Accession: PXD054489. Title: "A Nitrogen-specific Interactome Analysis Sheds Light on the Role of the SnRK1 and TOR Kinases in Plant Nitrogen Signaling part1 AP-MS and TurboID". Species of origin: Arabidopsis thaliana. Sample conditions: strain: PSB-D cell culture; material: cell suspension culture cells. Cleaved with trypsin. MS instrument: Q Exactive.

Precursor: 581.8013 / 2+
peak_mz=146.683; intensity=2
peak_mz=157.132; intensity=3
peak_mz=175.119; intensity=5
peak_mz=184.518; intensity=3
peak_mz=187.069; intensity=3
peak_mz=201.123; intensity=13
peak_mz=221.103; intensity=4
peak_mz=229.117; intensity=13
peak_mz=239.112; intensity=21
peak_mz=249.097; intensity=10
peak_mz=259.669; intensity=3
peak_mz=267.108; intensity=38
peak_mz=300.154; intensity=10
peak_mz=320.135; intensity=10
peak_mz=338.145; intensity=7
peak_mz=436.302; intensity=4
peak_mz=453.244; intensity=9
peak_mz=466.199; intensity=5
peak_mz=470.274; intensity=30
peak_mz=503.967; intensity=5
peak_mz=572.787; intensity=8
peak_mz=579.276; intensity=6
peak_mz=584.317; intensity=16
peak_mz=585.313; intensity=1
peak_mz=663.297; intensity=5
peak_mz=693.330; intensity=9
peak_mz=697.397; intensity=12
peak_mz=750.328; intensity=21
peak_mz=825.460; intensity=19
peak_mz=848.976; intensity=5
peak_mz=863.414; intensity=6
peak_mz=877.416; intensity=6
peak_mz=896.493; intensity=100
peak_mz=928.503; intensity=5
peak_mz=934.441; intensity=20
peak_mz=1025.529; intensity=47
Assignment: HEAQLNPPTR, probability 99%
Chemical formula: C49H79N17O16; Precursor error: -0.9 ppm; Explained intensity: 70%; Bonds covered: 7 of 9; Neutral mass: 1161.588 Da; Residues the ladder does not order: P7-T9
Marked peaks:
peak_mz=146.683; intensity=2; label=unassigned
peak_mz=157.132; intensity=3; label=unassigned
peak_mz=175.119; intensity=5; label=y1
peak_mz=184.518; intensity=3; label=unassigned
peak_mz=187.069; intensity=3; label=unassigned
peak_mz=201.123; intensity=13; label=unassigned
peak_mz=221.103; intensity=4; label=unassigned
peak_mz=229.117; intensity=13; label=unassigned
peak_mz=239.112; intensity=21; label=a2
peak_mz=249.097; intensity=10; label=b2-H2O
peak_mz=259.669; intensity=3; label=unassigned
peak_mz=267.108; intensity=38; label=b2
peak_mz=300.154; intensity=10; label=unassigned
peak_mz=320.135; intensity=10; label=b3-H2O
peak_mz=338.145; intensity=7; label=b3
peak_mz=436.302; intensity=4; label=unassigned
peak_mz=453.244; intensity=9; label=y4-NH3
peak_mz=466.199; intensity=5; label=b4
peak_mz=470.274; intensity=30; label=y4
peak_mz=503.967; intensity=5; label=unassigned
peak_mz=572.787; intensity=8; label=unassigned
peak_mz=579.276; intensity=6; label=unassigned
peak_mz=584.317; intensity=16; label=y5
peak_mz=585.313; intensity=1; label=unassigned
peak_mz=663.297; intensity=5; label=unassigned
peak_mz=693.330; intensity=9; label=b6
peak_mz=697.397; intensity=12; label=y6
peak_mz=750.328; intensity=21; label=unassigned
peak_mz=825.460; intensity=19; label=y7
peak_mz=848.976; intensity=5; label=unassigned
peak_mz=863.414; intensity=6; label=unassigned
peak_mz=877.416; intensity=6; label=unassigned
peak_mz=896.493; intensity=100; label=y8
peak_mz=928.503; intensity=5; label=unassigned
peak_mz=934.441; intensity=20; label=unassigned
peak_mz=1025.529; intensity=47; label=y9